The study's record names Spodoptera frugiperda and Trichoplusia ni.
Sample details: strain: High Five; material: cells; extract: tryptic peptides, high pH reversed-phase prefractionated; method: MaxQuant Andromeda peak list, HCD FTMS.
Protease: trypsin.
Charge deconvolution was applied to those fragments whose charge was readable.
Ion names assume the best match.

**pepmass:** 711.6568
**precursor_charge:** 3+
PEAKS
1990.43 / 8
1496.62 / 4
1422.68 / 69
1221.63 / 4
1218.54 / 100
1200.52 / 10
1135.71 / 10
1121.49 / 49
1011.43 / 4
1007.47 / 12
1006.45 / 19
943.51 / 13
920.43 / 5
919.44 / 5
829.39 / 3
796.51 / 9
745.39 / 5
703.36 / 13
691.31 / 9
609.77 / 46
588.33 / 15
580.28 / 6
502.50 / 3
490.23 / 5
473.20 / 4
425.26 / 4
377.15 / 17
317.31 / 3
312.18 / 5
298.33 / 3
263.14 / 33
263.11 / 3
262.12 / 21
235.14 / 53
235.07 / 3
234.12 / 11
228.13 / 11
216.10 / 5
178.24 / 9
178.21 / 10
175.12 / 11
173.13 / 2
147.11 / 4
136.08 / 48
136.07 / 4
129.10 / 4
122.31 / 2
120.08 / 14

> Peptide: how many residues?
The peptide is 17 residues long.

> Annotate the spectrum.
y10 1218.54 | a2 235.14 | y9 1121.49 | immonium Y 136.08 | y10^2 609.77 | b2 263.14 | int. NF 262.12 | y8 1006.45 | int. NFD 377.15 | y4 588.33 | immonium F 120.08 | y5 703.36 | int. NF-CO 234.12 | int. IN 228.13 | y1 175.12 | y10-H2O 1200.52 | y11^2 691.31 | int. INFD 490.23 | y7 919.44 | y2 312.18 | y3 425.26 | y12 1496.62

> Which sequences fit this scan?
YVINFDYPN[Deamidated]SSEDYIHR
Posterior probability: 99%
Runners-up: -

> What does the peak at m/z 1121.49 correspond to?
m/z 1121.49 is labelled y9, which refers to the last 9 residues (NSSEDYIHR), charge 1+.

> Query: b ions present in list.
b2.

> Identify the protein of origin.
RNA helicase (SFRICE_022835, A0A2H1WYV6, Spodoptera frugiperda), residues 449 to 465; number of other genes with the same peptide: 2.

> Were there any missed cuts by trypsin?
None were missed.